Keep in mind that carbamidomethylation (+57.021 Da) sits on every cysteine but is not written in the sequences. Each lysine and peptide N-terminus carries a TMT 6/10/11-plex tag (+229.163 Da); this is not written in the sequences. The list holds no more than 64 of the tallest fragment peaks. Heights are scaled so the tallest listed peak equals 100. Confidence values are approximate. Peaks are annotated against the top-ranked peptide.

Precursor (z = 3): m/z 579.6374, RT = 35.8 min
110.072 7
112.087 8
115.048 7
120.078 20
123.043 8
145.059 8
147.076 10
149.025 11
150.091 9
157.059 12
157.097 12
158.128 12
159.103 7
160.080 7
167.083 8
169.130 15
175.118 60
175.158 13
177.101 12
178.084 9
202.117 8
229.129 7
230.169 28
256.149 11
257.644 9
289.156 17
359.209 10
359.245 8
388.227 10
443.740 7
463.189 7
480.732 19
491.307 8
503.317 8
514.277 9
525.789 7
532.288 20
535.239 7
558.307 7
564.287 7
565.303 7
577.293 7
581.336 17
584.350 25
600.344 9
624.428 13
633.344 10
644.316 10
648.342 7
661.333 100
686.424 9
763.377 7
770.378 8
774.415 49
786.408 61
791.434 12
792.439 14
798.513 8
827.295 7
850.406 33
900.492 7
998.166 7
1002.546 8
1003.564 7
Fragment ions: {"112.087": "R-NH3 immonium", "175.118": "y1", "230.169": "intact tag", "289.156": "y2", "388.227": "y3", "514.277": "b3-H2O", "532.288": "b3", "558.307": "prec-CH4SO³⁺", "584.350": "y5-CH4SO", "644.316": "b4-NH3", "648.342": "y5", "661.333": "b4", "763.377": "y6", "774.415": "b5", "786.408": "y7-CH4SO", "850.406": "y7"}
Best match: SNTELLSDM(ox)LVNR 0.99
Calculated monoisotopic mass: 1735.8977 Da
Intensity explained: 50%
Bond coverage: 9 of 12
Precursor neutral mass: 1735.890 Da

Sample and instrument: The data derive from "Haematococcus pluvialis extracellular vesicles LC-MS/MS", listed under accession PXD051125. The protease here was trypsin.